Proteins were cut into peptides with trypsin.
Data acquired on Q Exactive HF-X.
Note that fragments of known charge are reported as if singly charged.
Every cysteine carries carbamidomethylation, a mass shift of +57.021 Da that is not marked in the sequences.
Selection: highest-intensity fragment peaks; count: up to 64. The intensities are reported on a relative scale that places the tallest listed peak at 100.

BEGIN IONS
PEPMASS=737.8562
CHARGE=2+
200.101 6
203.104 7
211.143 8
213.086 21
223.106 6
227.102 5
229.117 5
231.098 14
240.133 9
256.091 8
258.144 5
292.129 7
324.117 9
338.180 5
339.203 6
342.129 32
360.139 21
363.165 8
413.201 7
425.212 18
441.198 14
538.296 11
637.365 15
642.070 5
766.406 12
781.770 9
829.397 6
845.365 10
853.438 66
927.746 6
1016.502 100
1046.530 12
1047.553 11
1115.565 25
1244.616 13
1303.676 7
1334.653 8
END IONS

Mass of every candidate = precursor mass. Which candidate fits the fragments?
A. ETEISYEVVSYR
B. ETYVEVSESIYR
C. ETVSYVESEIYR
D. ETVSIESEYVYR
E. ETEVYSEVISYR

Candidate E, ETEVYSEVISYR.

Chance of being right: 0.99
Peak labels: y2+ = 338.180, y3+ = 425.212, y4+ = 538.296, y5+ = 637.365, y6+ = 766.406, y7+ = 853.438, y8+ = 1016.502, y9+ = 1115.565, y10+ = 1244.616, b2+ = 231.098, b3+ = 360.139, b2-H2O+ = 213.086, b3-H2O+ = 342.129, b4-H2O+ = 441.198, a2+ = 203.104, int EV = 229.117